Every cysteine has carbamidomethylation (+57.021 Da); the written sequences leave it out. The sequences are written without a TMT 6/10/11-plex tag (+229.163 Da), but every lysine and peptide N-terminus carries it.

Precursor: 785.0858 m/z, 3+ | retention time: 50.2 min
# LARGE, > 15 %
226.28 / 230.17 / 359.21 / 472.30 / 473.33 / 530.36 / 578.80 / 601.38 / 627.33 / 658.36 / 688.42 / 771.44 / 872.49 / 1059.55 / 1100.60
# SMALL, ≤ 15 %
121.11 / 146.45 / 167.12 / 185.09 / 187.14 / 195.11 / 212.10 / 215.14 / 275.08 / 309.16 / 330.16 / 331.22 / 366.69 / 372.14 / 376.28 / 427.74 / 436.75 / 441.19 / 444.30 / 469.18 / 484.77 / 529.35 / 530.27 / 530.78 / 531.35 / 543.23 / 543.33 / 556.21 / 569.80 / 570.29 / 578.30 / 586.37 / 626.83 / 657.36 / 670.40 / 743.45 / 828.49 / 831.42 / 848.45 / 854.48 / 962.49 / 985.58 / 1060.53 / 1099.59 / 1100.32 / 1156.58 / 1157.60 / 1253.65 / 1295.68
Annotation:
m/z 167.12: int PP-CO
m/z 187.14: int IT-CO
m/z 195.11: int PP
m/z 212.10: int PN
m/z 215.14: int IT
m/z 230.17: whole tag
m/z 275.08: int NC
m/z 309.16: int PPN
m/z 330.16: int DIT
m/z 331.22: a1+
m/z 359.21: b1+
m/z 376.28: y1+
m/z 444.30: a2+
m/z 469.18: int PPNC
m/z 472.30: b2+
m/z 473.33: y2+
m/z 530.27: y8++
m/z 530.36: y3+
m/z 530.78: y8++ 13C
m/z 543.33: b3+
m/z 556.21: int PPNCS
m/z 569.80: y9-H2O++
m/z 570.29: y9-NH3++
m/z 578.80: y9++
m/z 601.38: y4+
m/z 627.33: y10++
m/z 658.36: b4+
m/z 670.40: y5-H2O+
m/z 688.42: y5+
m/z 743.45: a5+
m/z 771.44: b5+
m/z 831.42: y6-NH3+
m/z 848.45: y6+
m/z 854.48: b6-H2O+
m/z 872.49: b6+
m/z 962.49: y7+
m/z 985.58: b7+
m/z 1059.55: y8+
m/z 1100.60: b8+
m/z 1156.58: y9+
m/z 1253.65: y10+
Peptide call: ELADITLDPPPNCSAGPK (confident, 99%)
Formula: C97[13C]8H171N23[15N]2O33S
Intensity explained: 85%
Protein: Ubiquitin-conjugating enzyme E2 E1 (UBE2E1, P51965)
Organism: Homo sapiens
Residues whose order the peaks leave open: none

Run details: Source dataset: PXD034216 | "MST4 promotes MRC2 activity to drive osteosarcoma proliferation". The sample comes from Homo sapiens. Sample conditions: strain: SaOS-2; material: osteosarcoma cells; tmt mix: MST4 overexpression and empty vector control, three replicates each. The protease here was trypsin. Spectra were acquired by HCD fragmentation; the instrument was Orbitrap Fusion.